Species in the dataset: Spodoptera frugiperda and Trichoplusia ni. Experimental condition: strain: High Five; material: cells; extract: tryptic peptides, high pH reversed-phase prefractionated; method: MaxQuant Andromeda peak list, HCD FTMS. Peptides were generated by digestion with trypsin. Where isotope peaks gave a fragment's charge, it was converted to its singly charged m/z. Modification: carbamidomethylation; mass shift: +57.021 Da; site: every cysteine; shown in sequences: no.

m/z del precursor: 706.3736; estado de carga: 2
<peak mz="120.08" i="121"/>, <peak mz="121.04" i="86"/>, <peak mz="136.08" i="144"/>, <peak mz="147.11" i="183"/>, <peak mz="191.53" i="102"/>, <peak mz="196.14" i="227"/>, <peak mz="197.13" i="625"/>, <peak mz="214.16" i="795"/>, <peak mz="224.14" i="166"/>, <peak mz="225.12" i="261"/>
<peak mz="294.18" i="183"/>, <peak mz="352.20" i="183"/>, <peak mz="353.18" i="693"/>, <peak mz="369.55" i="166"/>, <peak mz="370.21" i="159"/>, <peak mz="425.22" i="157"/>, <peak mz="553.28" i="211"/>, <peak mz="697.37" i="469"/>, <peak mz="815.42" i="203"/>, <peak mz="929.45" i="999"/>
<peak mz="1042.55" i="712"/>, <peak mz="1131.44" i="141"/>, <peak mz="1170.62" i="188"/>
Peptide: QLQLNYVQMFK (99%)
Mods: none | Monoisotopic mass: 1410.7330 Da | Share of listed intensity explained: 81% | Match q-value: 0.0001 | Residues whose order the peaks leave open: Q1-L2, Y6-V7
Fragment annotation:
120.08 → imm(F)
136.08 → imm(Y)
147.11 → y1
214.16 → a2
224.14 → b2-H2O
225.12 → b2-NH3
294.18 → y2
352.20 → b3-H2O
353.18 → b3-NH3
370.21 → b3
425.22 → y3
553.28 → y4
697.37 → precursor-H2O++
815.42 → y6
929.45 → y7
1042.55 → y8
1170.62 → y9